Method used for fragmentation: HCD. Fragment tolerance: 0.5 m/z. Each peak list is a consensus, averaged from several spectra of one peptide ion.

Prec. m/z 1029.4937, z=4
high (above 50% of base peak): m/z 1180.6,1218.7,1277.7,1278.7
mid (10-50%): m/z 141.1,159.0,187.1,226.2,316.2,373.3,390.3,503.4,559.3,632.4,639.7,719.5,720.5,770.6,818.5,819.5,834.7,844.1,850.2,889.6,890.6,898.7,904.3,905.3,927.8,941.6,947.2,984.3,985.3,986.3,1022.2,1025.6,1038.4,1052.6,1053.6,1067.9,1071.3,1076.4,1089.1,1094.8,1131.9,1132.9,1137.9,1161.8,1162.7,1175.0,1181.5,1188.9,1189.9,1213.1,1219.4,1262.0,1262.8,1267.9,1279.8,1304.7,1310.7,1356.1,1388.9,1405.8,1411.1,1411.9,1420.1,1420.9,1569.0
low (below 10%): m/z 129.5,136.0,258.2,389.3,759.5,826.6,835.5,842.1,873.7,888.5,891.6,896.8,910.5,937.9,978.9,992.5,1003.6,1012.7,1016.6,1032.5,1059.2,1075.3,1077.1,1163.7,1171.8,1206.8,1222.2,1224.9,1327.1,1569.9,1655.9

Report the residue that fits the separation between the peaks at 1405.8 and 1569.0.
Subtraction gives 163.2, which matches the residue mass of tyrosine (Y) (163.1).

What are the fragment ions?
y3 at 390.3, y4 at 503.4, y5 at 632.4, y6 at 719.5, y7 at 818.5, y8 at 889.6, y9 at 1052.6, y10 at 1180.6, y11 at 1277.7, y11²⁺ at 639.7, y12 at 1405.8, y13 at 1569.0, y14 at 1655.9, y18²⁺ at 1075.3, y19²⁺ at 1131.9, y20²⁺ at 1224.9, y31³⁺ at 1218.7, b2 at 187.1, b3 at 316.2, b14²⁺ at 770.6, b15²⁺ at 834.7, b16²⁺ at 927.8, b17²⁺ at 984.3, b24²⁺ at 1420.1, b24³⁺ at 947.2, y2-H2O at 258.2, y6 iso1 at 720.5, y7 iso1 at 819.5, y8 iso1 at 890.6, y9 iso1 at 1053.6, y10 iso1 at 1181.5, y11 iso1 at 1278.7, y13 iso1 at 1569.9

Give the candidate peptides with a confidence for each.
{"GEEFNGAEAVHRLEQWLIENHSYQPQYAVSELNEK": "99%"}

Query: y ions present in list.
y3, y4, y5, y6, y7, y8, y9, y10, y11, y12, y13, y14, y18, y19, y20 and y31.

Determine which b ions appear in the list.
b2, b3, b14, b15, b16, b17 and b24.